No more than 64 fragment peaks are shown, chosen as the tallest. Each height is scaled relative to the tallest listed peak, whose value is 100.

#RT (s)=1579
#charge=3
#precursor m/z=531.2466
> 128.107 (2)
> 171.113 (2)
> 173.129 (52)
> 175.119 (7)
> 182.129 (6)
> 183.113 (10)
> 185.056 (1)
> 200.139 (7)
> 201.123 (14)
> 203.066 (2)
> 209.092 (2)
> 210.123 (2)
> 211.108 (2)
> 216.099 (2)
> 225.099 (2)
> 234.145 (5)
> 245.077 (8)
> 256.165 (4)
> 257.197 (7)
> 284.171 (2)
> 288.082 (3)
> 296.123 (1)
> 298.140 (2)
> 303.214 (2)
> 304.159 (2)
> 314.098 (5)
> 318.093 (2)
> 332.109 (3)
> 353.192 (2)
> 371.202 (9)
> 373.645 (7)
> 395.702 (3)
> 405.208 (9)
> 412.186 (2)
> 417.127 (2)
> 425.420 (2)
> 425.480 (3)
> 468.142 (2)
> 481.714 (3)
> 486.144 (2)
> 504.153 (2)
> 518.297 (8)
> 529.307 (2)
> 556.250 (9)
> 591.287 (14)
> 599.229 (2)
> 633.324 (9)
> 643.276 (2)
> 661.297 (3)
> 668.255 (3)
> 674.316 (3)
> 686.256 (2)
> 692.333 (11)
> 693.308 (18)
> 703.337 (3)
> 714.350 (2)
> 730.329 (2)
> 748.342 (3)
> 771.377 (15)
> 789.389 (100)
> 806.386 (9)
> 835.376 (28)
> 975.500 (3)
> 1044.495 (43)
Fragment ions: {"234.145": "y2", "371.202": "y3", "591.287": "y5", "692.333": "y6", "789.389": "y7", "201.123": "b2", "353.192": "y3-18", "771.377": "y7-18", "183.113": "b2-18", "599.229": "b6-18", "686.256": "b7-18", "173.129": "a2", "225.099": "internal-HS", "245.077": "internal-DE", "288.082": "internal-GDD", "314.098": "internal-DES-18", "332.109": "internal-DES", "417.127": "internal-GDDE", "556.250": "internal-PTGYH"}
ID: TVGDDESVPTGYHSK (secure)
Mods: none
Calculated mass: 1590.7162 Da
Mass error: +1.1 ppm
Backbone bonds with an ion: 6 of 14
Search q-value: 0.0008
Protein: X-linked retinitis pigmentosa GTPase regulator (RPGR, Q92834)
Protein positions: 870-884
Species: Homo sapiens
Order not shown by the fragments: T1-V2, G3-V8, G11-Y12, S14-K15

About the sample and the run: Species in the dataset: Homo sapiens and Mus musculus. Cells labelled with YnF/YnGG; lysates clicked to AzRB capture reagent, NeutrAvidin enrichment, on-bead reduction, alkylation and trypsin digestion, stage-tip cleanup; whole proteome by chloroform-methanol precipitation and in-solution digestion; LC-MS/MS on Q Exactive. Proteins were proteolysed with trypsin. Note that the instrument was Q Exactive.